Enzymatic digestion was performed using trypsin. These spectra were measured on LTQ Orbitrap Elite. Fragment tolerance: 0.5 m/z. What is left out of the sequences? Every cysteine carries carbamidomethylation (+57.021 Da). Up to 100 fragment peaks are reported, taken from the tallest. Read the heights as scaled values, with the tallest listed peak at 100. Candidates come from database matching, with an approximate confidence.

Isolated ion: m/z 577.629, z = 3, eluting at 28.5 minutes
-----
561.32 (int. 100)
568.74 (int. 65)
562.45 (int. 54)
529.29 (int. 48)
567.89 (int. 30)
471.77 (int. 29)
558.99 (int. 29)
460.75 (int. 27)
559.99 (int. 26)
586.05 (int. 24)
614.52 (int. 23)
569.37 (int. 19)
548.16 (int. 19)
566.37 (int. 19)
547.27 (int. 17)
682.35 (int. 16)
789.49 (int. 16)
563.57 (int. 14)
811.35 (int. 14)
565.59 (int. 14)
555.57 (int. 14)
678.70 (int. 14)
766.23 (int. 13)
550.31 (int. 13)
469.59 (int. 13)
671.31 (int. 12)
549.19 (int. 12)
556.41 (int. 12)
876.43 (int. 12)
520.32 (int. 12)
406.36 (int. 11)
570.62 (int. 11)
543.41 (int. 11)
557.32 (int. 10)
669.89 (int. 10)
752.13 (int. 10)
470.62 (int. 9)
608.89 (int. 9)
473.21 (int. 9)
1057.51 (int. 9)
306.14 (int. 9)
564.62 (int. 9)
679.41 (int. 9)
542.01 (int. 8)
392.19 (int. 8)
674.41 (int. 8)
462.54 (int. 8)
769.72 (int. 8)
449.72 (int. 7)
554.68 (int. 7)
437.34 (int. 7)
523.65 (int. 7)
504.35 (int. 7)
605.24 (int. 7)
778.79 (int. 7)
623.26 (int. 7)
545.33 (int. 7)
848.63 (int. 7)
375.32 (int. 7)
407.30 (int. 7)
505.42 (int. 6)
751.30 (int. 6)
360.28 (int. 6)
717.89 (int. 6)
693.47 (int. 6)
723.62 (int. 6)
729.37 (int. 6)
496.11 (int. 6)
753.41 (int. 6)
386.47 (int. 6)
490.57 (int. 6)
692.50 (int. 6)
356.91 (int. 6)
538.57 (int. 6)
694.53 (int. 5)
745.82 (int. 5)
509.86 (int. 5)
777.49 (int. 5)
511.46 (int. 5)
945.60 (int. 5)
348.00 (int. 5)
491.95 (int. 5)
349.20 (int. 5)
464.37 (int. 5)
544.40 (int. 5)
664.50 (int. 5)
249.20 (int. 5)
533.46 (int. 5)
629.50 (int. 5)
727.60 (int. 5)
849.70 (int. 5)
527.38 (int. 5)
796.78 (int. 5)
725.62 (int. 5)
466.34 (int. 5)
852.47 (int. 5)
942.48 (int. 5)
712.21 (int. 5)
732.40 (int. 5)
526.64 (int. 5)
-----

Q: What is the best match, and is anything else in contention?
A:
1) TVREEPVMDLGETVR 0.99

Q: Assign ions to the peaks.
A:
y3 375.32
b7++ 406.36
y8++ 460.75
b8++ 471.77
y4 504.35
b9-H2O++ 520.32
b9++ 529.29
y10++ 558.99
y5 561.32
b10++ 586.05
b11++ or y11-H2O++ 614.52
b12-H2O++ 669.89
y6 674.41
b12++ or y12-H2O++ 678.70
b13++ 729.37
y13++ 766.23
y7 789.49
b7 811.35
b8 942.48
b9 1057.51

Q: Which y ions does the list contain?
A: y3, y4, y5, y6, y7, y8, y10 and y13.